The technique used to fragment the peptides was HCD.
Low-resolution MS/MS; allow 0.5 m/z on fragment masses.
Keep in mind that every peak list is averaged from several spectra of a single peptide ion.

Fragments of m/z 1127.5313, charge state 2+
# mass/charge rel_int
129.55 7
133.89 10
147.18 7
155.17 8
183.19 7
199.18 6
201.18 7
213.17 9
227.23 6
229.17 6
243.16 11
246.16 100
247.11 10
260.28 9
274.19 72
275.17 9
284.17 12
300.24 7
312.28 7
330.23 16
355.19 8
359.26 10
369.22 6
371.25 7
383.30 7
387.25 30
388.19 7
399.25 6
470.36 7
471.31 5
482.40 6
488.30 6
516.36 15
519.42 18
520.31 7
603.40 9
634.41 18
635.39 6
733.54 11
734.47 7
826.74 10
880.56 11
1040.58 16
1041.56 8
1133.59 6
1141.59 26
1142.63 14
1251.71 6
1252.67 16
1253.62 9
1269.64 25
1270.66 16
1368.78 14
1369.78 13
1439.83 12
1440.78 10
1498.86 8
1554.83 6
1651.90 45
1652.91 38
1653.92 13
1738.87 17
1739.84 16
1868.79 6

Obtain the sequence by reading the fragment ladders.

The 2+ precursor ion, m/z 1127.5313, has neutral mass 2253.048 Da.

y ladder, starting at 19.018 for water plus a proton, read from the C-terminus:
y1 147.18: +128.16 = K/Q
y2 260.28: +113.10 = L/I
y4 519.42: +259.14 = a gap that could be C + R, or K/Q + M
y5 634.41: +114.99 = D
y6 733.54: +99.13 = V
y7 880.56: +147.02 = F
y? 1040.58: +160.02 = a gap that could be C + G
y? 1141.59: +101.01 = T
y? 1269.64: +128.05 = K/Q
y? 1368.78: +99.14 = V
y? 1439.83: +71.05 = A
y? 1554.83: +115.00 = D
y? 1651.90: +97.07 = P
y? 1738.87: +86.97 = S
Subtract the last y ion from the whole peptide (MH+): 515.19 = an unread stretch

The b ions, taken from the N-terminus, build up from a proton (1.007):
b2 274.19: +273.18 = a gap that could be S + W
b3 387.25: +113.06 = L/I
b4 516.36: +129.11 = E
b5 603.40: +87.04 = S

Together the steps give {273.18}LESPDAV(K/Q)T{160.02}FVD{259.14}L(K/Q), with each open stretch written as its mass. Any L could be I.

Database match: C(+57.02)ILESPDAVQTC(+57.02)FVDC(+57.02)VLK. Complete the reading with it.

The gap of 273.18 is C(+57.02)I, calculated 273.115.
The gap of 160.02 is C(+57.02), calculated 160.031.
The gap of 259.14 is C(+57.02)V, calculated 259.099.
Calculated mass 2253.048 Da; observed 2253.048 Da.

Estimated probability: 0.99
Fragment ions:
147.18 → y(1)
246.16 → a(2)
260.28 → y(2)
274.19 → b(2)
359.26 → a(3) or y(3)
369.22 → b(3)-H2O
387.25 → b(3)
388.19 → b(3) 13C
488.30 → a(4)
516.36 → b(4)
519.42 → y(4)
520.31 → y(4) 13C
603.40 → b(5)
634.41 → y(5)
733.54 → y(6)
826.74 → y(14)++
880.56 → y(7)
1040.58 → y(8)
1041.56 → y(8) 13C
1141.59 → y(9)
1142.63 → y(9) 13C
1251.71 → y(10)-H2O
1252.67 → y(10)-NH3
1253.62 → y(10)-NH3 13C
1269.64 → y(10)
1270.66 → y(10) 13C
1368.78 → y(11)
1369.78 → y(11) 13C
1439.83 → y(12)
1440.78 → y(12) 13C
1554.83 → y(13)
1651.90 → y(14)
1652.91 → y(14) 13C
1738.87 → y(15)
1739.84 → y(15) 13C